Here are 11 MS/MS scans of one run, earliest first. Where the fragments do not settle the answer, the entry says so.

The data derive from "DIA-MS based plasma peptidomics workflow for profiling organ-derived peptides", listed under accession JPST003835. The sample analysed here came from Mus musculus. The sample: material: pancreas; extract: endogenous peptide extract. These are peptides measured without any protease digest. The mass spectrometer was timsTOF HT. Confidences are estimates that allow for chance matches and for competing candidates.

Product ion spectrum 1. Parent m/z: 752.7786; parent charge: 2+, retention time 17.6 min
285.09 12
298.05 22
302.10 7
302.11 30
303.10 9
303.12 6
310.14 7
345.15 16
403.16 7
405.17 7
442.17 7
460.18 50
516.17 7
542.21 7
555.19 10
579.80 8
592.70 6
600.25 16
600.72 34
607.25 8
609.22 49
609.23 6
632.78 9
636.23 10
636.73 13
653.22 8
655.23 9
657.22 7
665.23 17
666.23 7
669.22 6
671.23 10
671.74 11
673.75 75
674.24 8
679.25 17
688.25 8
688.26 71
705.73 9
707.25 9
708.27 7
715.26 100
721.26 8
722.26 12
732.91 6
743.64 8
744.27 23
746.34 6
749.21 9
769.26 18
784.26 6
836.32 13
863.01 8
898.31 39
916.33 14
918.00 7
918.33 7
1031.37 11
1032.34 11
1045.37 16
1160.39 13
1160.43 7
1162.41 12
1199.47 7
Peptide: no reliable match

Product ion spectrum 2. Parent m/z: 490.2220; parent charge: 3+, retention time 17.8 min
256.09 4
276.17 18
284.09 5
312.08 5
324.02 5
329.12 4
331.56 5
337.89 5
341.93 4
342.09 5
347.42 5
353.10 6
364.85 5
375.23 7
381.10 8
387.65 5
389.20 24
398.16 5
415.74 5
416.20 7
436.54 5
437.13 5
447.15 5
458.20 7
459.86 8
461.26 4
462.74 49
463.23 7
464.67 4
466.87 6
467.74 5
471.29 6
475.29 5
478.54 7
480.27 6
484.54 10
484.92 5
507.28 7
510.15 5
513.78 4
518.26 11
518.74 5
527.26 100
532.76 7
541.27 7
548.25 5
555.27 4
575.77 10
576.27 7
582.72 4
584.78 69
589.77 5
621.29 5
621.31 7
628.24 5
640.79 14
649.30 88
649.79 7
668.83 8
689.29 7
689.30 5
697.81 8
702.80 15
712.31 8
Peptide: GNEDEFRDMVTR (99%)
Calculated mass: 1467.6412 Da
Backbone bonds with an ion: 8 of 11
Ion assignments:
m/z 276.17: y2
m/z 284.09: b3-17
m/z 375.23: y3
m/z 389.20: y6^2
m/z 462.74: y7^2
m/z 484.54: precursor-17^3
m/z 518.26: y8-18^2
m/z 518.74: y8-17^2
m/z 527.26: y8^2
m/z 575.77: y9-18^2
m/z 576.27: y9-17^2
m/z 584.78: y9^2
m/z 621.31: y5
m/z 640.79: y10-17^2
m/z 649.30: y10^2
m/z 697.81: y11-17^2

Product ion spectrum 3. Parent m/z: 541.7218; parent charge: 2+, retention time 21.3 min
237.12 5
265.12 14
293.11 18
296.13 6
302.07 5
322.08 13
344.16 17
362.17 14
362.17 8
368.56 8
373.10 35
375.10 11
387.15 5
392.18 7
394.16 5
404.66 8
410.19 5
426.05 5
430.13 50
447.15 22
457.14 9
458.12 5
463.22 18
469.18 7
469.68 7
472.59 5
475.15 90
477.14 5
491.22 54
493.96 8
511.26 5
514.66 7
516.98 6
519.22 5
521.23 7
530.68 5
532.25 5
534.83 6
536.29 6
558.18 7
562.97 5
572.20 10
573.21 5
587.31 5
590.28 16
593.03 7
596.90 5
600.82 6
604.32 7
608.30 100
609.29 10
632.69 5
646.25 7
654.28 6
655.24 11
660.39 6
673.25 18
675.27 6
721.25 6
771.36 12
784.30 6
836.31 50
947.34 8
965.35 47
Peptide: no reliable match

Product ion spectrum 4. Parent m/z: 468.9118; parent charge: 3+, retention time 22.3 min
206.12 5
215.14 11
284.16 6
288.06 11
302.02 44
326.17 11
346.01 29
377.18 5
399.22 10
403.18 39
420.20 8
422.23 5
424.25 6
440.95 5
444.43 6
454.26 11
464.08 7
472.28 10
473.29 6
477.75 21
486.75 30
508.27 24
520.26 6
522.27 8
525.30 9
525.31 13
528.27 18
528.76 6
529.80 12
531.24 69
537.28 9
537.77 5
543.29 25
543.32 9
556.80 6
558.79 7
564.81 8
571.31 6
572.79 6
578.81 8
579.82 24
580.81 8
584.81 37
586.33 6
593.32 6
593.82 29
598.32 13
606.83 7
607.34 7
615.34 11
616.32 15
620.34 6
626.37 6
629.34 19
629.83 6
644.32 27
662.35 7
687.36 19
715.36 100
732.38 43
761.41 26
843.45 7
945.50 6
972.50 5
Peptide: RMDQLAKELTAE (99%)
Calculated mass: 1403.7079 Da
Backbone bonds with an ion: 9 of 11
Protein match: Chromogranin-A (Chga, P26339)
Protein's organism: Mus musculus
Ion assignments:
m/z 403.18: b3
m/z 422.23: b7^2
m/z 472.28: internal KELT
m/z 477.75: b8-18^2
m/z 486.75: b8^2
m/z 531.24: b4
m/z 543.29: b9^2
m/z 584.81: b10-18^2
m/z 593.82: b10^2
m/z 616.32: a5
m/z 620.34: b11-18^2
m/z 629.34: b11^2
m/z 644.32: b5
m/z 687.36: a6
m/z 715.36: b6
m/z 761.41: y7
m/z 843.45: b7
m/z 972.50: b8

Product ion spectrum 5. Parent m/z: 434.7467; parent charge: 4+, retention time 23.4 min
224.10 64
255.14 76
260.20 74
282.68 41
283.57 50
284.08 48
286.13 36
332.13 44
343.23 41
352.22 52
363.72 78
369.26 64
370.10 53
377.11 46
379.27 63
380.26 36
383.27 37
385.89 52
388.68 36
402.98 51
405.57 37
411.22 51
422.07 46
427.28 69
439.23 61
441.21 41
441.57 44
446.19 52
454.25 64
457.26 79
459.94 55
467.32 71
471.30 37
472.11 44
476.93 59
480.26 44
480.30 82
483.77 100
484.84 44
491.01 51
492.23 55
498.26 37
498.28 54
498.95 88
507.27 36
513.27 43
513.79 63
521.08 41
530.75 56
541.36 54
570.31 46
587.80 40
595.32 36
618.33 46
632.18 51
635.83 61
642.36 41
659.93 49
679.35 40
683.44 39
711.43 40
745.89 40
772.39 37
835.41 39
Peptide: not identified

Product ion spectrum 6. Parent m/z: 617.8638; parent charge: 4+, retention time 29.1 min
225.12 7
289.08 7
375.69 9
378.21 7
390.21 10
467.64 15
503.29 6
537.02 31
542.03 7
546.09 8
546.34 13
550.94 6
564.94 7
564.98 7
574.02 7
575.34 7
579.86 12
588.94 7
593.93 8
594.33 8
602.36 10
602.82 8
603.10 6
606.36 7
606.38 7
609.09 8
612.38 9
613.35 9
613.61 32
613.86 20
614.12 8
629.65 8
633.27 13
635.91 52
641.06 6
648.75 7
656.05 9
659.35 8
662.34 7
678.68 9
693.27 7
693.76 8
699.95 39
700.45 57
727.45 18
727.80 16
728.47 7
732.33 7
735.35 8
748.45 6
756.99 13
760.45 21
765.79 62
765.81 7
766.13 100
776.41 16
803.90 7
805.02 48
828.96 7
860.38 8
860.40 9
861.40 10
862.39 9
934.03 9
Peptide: [+42.0106]-MDTSRVQPIKLARVTKVLGRTG (99%)
Calculated mass: 2467.4057 Da
Backbone bonds with an ion: 11 of 21
Protein match: Small ribosomal subunit protein eS28 (Rps28, P62858)
Protein's organism: Mus musculus
Ion assignments:
m/z 289.08: b2
m/z 390.21: y4
m/z 503.29: y5
m/z 537.02: y15^3
m/z 602.36: y6
m/z 613.35: precursor-18^4
m/z 613.61: precursor-17^4
m/z 613.86: precursor-17^4 isotope
m/z 633.27: b5
m/z 635.91: y12^2
m/z 656.05: b17^3
m/z 693.76: y19^3
m/z 699.95: y13^2
m/z 700.45: y13^2 isotope
m/z 727.45: y20^3
m/z 732.33: b6
m/z 765.79: y21^3
m/z 766.13: y21^3 isotope
m/z 805.02: y15^2
m/z 860.40: b7
m/z 861.40: b7 isotope
m/z 934.03: b16^2

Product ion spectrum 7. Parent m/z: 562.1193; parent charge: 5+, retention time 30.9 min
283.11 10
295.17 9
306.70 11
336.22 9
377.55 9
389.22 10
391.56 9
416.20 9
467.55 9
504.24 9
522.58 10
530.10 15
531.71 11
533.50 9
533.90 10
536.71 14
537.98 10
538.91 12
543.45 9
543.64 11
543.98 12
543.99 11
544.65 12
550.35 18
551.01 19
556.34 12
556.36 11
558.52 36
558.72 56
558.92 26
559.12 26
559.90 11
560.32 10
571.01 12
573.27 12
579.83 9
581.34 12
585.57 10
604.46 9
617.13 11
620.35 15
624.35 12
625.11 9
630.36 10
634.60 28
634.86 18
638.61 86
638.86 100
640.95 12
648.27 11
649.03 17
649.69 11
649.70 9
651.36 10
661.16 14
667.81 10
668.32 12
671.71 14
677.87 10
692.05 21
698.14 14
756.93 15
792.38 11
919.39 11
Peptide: unassigned

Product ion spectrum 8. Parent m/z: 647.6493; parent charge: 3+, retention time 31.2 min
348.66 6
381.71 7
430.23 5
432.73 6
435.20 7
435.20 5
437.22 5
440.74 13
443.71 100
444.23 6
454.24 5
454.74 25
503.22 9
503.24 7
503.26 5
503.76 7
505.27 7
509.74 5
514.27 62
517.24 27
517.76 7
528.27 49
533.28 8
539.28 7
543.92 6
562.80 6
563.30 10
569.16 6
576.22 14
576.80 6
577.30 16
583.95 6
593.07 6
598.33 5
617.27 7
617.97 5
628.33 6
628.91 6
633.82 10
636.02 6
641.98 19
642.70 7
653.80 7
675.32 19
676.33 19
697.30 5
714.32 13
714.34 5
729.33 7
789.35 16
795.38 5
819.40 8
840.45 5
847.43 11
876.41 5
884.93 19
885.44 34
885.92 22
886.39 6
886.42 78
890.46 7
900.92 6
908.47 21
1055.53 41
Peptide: [-17.0265]-QKVGHLDFFPNGGKEMPG (90%)
Calculated mass: 1939.9251 Da
Backbone bonds with an ion: 7 of 17
Protein match: Pancreatic lipase-related protein 2 (Pnliprp2, P17892)
Protein's organism: Mus musculus
Ion assignments:
m/z 435.20: y9-17^2
m/z 443.71: y9^2
m/z 454.24: internal PNGGK
m/z 454.74: b8^2
m/z 517.24: y10^2
m/z 528.27: b9^2
m/z 533.28: b5
m/z 576.80: b10^2
m/z 633.82: b11^2
m/z 641.98: precursor-17^3
m/z 653.80: b12-17^2
m/z 675.32: y7
m/z 789.35: y8
m/z 819.40: b15^2
m/z 876.41: b16-17^2
m/z 884.93: b16^2
m/z 885.44: b16^2 isotope
m/z 886.42: y9
m/z 890.46: b8-18
m/z 908.47: b8
m/z 1055.53: b9

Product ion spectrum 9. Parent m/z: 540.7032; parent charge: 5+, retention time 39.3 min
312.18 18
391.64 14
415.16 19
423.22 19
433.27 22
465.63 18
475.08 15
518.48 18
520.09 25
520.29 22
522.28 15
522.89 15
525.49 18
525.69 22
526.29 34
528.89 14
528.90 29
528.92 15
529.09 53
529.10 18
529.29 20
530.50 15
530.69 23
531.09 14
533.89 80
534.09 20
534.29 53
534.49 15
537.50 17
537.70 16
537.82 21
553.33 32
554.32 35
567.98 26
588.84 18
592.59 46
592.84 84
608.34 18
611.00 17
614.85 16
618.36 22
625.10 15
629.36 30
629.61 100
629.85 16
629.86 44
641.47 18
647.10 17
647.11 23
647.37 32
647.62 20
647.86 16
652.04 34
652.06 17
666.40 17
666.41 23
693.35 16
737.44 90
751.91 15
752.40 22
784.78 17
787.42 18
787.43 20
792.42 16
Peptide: NAFGRLSTSIRELQNFKALLQHR (90%)
Calculated mass: 2698.4779 Da
Backbone bonds with an ion: 8 of 22
Protein match: ERO1-like protein beta (Ero1b, Q8R2E9)
Protein's organism: Mus musculus
Ion assignments:
m/z 312.18: y2
m/z 423.22: y3-17
m/z 433.27: y7^2
m/z 553.33: y4
m/z 618.36: y15^3
m/z 652.04: y16^3
m/z 666.41: y5
m/z 737.44: y6
m/z 787.42: b14^2

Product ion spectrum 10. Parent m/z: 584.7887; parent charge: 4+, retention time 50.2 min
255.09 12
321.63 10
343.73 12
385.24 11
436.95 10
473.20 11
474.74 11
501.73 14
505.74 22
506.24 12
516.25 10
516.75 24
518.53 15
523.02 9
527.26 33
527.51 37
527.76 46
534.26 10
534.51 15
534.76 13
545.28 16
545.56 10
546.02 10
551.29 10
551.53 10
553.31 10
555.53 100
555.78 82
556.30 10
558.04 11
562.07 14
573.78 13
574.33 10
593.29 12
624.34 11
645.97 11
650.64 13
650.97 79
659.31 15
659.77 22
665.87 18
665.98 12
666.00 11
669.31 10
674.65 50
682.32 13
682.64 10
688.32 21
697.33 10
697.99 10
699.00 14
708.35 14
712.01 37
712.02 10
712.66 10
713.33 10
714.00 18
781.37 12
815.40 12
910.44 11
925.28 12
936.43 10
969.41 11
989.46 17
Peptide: unidentified

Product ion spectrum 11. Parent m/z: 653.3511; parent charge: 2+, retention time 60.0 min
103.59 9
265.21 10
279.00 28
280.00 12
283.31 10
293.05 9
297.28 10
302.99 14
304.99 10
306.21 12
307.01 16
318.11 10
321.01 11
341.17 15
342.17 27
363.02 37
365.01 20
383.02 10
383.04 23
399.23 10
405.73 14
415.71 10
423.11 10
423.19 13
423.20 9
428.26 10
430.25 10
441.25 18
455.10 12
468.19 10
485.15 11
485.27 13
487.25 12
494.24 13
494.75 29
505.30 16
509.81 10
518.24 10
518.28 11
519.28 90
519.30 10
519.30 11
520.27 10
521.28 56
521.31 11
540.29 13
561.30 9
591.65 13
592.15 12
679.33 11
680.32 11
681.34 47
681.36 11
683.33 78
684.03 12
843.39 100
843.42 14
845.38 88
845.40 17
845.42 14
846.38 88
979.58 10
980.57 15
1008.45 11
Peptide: no confident match